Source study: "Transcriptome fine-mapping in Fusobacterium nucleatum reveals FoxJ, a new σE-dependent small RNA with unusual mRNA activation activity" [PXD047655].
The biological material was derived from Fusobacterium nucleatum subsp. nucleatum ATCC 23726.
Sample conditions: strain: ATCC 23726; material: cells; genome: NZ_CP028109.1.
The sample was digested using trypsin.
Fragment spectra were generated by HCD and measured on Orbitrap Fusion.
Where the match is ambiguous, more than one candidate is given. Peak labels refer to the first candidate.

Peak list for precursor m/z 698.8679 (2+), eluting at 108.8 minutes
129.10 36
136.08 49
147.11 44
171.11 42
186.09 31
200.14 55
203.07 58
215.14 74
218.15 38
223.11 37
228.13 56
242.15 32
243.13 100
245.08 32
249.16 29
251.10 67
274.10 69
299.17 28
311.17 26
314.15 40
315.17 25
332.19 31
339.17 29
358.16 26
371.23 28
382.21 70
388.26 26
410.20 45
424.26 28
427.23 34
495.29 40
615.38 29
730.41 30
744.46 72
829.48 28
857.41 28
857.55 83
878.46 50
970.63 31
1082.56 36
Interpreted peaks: 147.11: y1 +K, 878.46: y7, 243.13: b2 +IE, 129.10: y1-H2O, 371.23: y3-H2O, 215.14: a2, 358.16: internal LDE, 136.08: immonium Y
Candidate: IEYIFNLDEIK, 0.90
Elemental formula: C66H101N13O20; Calculated monoisotopic mass: 1395.7286 Da; Error: -5.2 ppm; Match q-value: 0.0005; Species: Fusobacterium nucleatum; Order not fixed by the main ion series: I1-E2, Y3-I4, F5-I10
Further peaks fit a co-eluting peptide: SDAFFVDGLLQGK (2+, m/z 698.86): 203.07: b2, 274.10: b3, 332.19: y3, 615.38: y6, 730.41: y7, 829.48: y8